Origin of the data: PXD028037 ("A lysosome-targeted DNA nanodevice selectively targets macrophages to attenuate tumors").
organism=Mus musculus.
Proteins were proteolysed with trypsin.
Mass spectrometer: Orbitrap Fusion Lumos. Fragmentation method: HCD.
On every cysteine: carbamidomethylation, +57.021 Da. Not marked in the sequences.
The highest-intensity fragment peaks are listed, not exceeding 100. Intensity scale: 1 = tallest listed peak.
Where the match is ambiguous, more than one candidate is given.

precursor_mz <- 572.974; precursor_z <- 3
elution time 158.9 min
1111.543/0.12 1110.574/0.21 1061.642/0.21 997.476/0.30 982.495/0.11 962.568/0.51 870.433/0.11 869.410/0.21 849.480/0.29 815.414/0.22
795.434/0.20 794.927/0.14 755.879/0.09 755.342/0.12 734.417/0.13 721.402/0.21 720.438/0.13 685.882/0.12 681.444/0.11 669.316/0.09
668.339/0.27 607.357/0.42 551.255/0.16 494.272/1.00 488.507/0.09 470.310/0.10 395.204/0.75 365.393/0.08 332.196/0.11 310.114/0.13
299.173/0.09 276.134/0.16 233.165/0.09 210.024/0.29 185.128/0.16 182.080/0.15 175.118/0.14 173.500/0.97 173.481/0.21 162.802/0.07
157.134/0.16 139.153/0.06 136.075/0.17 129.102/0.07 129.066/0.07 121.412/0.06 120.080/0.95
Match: GAFADGHVLELLVGYR
Est. probability: 0.99
Next best: nothing close
Monoisotopic mass: 1715.8995 Da
Share of listed intensity explained: 59%
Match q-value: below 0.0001
Protein: Nischarin (Nisch, Q80TM9)
Location: 964-979
Taxon: Mus musculus
Measured neutral mass: 1715.900 Da
Order taken from the database: G1-A2, D5-H7, G14-Y15
Peak assignments:
imm. F 120.080
b2+ 129.066
imm. Y 136.075
y1+ 175.118
b3+ 276.134
internal DGH 310.114
y3+ 395.204
y4+ 494.272
y5+ 607.357
y12++ 685.882
y6+ 720.438
y13++ 721.402
b8+ 755.342
y14++ 794.927
y14++ isotope 795.434
y7+ 849.480
y8+ 962.568
b10+ 997.476
y9+ 1061.642
b11+ 1110.574